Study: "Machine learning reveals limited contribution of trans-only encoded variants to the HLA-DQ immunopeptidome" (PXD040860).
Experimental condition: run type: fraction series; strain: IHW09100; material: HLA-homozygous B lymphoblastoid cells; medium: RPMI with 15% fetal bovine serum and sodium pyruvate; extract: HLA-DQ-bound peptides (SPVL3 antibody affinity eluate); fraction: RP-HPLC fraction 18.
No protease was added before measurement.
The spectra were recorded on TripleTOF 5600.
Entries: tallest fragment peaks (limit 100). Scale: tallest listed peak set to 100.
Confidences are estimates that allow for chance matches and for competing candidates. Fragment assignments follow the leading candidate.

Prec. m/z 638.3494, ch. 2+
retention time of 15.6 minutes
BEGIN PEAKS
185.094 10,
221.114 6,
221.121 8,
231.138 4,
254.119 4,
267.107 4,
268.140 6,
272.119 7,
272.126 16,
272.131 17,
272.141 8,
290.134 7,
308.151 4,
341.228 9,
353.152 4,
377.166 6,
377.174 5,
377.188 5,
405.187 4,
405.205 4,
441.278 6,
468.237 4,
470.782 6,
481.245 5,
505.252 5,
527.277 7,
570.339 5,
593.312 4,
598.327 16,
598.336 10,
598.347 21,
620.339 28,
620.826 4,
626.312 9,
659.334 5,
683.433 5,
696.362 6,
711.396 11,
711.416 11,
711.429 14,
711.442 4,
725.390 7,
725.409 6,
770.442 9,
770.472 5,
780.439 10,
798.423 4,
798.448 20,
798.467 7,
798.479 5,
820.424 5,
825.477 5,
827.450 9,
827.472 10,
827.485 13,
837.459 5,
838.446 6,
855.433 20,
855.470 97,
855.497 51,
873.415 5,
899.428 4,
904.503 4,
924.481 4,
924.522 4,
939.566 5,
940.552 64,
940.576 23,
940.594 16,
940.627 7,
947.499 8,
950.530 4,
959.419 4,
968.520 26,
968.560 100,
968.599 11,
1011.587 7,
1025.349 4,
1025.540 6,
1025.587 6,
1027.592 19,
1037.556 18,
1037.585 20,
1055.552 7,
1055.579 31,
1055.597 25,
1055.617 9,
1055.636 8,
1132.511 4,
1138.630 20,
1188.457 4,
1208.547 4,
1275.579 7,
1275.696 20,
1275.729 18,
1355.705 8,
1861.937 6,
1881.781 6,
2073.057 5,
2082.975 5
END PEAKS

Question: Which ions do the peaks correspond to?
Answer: 221.114 -> y2; 308.151 -> y3; 341.228 -> b3; 598.327 -> b5; 711.416 -> b6; 798.448 -> b7; 855.470 -> b8; 968.560 -> b9; 1055.579 -> b10; 290.134 -> y3-H2O; 780.439 -> b7-H2O; 837.459 -> b8-H2O; 838.446 -> b8-NH3; 950.530 -> b9-H2O; 1037.585 -> b10-H2O; 1138.630 -> b11-H2O; 570.339 -> a5; 827.472 -> a8; 1027.592 -> a10; 1275.696 -> p

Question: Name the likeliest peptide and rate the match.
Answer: AIRQELSGISTT (high)